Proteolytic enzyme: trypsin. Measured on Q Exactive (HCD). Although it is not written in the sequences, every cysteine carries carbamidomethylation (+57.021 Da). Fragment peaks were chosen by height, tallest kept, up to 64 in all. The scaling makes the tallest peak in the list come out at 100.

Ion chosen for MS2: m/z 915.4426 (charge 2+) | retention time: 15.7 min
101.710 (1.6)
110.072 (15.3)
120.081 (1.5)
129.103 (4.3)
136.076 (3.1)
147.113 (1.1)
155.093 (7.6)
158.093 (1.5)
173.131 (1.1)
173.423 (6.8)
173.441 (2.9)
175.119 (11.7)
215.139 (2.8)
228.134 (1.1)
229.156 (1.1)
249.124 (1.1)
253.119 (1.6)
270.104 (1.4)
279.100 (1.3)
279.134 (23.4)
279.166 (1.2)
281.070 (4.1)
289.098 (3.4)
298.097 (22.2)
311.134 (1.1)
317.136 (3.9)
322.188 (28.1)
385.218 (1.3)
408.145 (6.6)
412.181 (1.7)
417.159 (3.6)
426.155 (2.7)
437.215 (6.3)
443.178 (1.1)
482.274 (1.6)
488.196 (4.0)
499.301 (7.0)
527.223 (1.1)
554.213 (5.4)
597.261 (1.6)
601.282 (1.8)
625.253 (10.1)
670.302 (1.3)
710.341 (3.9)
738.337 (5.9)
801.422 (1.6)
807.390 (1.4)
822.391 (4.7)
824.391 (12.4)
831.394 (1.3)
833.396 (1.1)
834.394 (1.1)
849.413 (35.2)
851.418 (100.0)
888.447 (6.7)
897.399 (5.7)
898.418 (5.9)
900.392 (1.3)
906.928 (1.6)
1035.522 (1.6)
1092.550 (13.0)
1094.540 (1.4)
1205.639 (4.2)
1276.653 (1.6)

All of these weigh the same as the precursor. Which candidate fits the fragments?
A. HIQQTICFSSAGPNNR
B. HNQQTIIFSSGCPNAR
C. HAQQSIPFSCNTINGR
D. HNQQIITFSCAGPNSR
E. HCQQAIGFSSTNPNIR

It's E: HCQQAIGFSSTNPNIR.

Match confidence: confident, 99%
Identified fragments:
y1 +R	175.119
y4 +PNI	499.301
y7 +STN	801.422
y8 +S	888.447
y9 +F	1035.522
y10 +G	1092.550
y11 +I	1205.639
y12 +A	1276.653
b2 +HC	298.097
b3 +Q	426.155
b4 +Q	554.213
b5 +A	625.253
b6 +I	738.337
y1-NH3	158.093
y3-NH3	385.218
y4-NH3	482.274
b3-H2O	408.145
a2	270.104
a5	597.261
a6	710.341
prec-NH3++	906.928
int CQQ	417.159
int CQQA	488.196
H immonium	110.072
F immonium	120.081